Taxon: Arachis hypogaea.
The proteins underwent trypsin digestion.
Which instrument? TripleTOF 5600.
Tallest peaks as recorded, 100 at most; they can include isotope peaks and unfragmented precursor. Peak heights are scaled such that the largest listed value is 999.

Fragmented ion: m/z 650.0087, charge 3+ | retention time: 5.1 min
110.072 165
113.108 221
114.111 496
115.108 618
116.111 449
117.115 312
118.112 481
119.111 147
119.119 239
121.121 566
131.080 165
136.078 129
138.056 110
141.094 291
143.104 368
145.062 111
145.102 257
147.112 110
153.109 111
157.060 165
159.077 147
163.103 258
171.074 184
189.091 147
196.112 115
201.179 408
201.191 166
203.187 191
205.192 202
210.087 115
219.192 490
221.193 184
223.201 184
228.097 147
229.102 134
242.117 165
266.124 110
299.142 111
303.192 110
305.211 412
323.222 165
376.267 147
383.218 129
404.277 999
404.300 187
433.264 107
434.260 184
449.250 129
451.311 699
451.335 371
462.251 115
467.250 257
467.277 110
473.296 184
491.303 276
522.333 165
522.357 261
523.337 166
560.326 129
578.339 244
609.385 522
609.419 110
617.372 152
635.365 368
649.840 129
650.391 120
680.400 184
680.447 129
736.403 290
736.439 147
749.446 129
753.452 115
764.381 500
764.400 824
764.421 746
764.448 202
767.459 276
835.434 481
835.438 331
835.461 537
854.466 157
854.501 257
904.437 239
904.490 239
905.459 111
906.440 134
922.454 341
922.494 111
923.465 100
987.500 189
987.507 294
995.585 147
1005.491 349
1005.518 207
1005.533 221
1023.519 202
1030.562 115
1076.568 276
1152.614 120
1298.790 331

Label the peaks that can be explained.
| m/z | ion |
|---|---|
| 113.11 | reporter |
| 114.11 | reporter |
| 115.11 | reporter |
| 116.11 | reporter |
| 117.12 | reporter |
| 118.11 | reporter |
| 119.11 | reporter |
| 119.12 | reporter |
| 121.12 | reporter |
| 305.21 | whole tag |
| 404.28 | b1+ |
| 451.31 | y1+ |
| 473.30 | b2-H2O+ |
| 491.30 | b2+ |
| 522.36 | y2+ |
| 560.33 | b3-H2O+ |
| 578.34 | b3+ |
| 609.39 | y3+ |
| 635.37 | b4+ |
| 749.45 | y5-H2O+ |
| 764.38 | y14-NH3++ |
| 764.40 | b5+ |
| 767.46 | y5+ |
| 835.44 | b6+ |
| 854.50 | y6+ |
| 922.49 | b7+ |
| 1005.52 | b8-H2O+ |
| 1023.52 | b8+ |
| 1076.57 | b9-H2O+ |

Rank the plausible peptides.
(itraq8)-VSSGEASTASSASAK(itraq8)
Confidence in the match: firm